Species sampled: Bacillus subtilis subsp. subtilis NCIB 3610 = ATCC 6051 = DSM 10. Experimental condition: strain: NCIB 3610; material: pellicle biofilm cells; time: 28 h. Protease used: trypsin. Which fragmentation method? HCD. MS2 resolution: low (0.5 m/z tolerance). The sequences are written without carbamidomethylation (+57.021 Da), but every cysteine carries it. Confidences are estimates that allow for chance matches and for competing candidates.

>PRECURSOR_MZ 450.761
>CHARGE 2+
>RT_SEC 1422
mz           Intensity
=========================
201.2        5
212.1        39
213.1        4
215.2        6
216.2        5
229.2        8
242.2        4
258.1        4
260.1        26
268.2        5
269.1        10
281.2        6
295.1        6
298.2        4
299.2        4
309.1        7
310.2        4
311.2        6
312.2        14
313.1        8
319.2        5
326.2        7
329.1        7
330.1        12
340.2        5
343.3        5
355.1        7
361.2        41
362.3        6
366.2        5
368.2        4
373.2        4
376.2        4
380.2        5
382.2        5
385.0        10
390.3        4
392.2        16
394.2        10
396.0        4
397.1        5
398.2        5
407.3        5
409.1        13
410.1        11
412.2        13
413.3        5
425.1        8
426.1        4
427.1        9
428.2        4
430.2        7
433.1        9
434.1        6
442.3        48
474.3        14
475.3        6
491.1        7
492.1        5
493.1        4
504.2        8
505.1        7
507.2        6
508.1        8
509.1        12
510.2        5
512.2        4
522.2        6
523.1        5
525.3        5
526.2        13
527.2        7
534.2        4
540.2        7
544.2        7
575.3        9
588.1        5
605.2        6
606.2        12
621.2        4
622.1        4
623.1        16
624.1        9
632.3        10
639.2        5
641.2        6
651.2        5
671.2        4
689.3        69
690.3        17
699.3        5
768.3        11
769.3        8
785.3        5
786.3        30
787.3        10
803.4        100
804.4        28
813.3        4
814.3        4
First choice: PNGGTITIK (99%)
Modified residues: none | Elemental formula: C39H69N11O13 | Calculated mass: 899.5076 Da | Bond coverage: 7 of 8 | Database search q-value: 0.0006 | Protein: Arginine transport ATP-binding protein ArtM (artM, P54537) | Residues: 53-61 | Precursor neutral mass: 899.507 Da | Order not shown by the fragments: I8-K9
Assignments:
m/z 260.1: y(2)
m/z 361.2: y(3)
m/z 474.3: y(4)
m/z 575.3: y(5)
m/z 632.3: y(6)
m/z 689.3: y(7)
m/z 803.4: y(8)
m/z 212.1: b(2)
m/z 269.1: b(3)
m/z 427.1: b(5)
m/z 540.2: b(6)
m/z 641.2: b(7)
m/z 242.2: y(2)-18
m/z 409.1: b(5)-18
m/z 522.2: b(6)-18
m/z 362.3: y(3)+i
m/z 475.3: y(4)+i
m/z 690.3: y(7)+i
m/z 804.4: y(8)+i